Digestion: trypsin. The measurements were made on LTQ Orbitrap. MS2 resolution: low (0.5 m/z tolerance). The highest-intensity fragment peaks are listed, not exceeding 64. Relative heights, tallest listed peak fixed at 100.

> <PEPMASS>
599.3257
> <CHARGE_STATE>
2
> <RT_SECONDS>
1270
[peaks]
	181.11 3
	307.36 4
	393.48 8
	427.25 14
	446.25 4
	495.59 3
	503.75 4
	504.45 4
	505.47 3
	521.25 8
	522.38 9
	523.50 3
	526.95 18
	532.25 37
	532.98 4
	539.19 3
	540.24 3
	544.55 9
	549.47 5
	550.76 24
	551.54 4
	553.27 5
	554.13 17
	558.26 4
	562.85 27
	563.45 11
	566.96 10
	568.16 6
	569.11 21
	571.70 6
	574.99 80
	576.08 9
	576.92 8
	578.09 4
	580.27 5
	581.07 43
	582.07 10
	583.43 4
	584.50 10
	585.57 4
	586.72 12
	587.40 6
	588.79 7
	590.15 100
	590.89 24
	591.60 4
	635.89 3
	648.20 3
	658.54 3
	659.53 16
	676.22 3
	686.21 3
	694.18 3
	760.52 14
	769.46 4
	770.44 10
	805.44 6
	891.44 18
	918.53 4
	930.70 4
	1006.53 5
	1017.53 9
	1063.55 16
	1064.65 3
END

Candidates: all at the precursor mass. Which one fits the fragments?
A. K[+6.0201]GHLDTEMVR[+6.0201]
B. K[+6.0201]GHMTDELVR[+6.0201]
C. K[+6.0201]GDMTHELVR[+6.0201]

C
Counting the matched b and y ions gives 9 for A, 11 for B and 17 for C.

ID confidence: 0.99
Peak annotations:
181.11 → y1
522.38 → y4
659.53 → y5
760.52 → y6
891.44 → y7
446.25 → y7^2
1006.53 → y8
503.75 → y8^2
1063.55 → y9
532.25 → y9^2
539.19 → b5
676.22 → b6
805.44 → b7
918.53 → b8
1017.53 → b9
504.45 → y4-18
521.25 → b5-18
590.15 → precursor-18^2
523.50 → y4+i
1064.65 → y9+i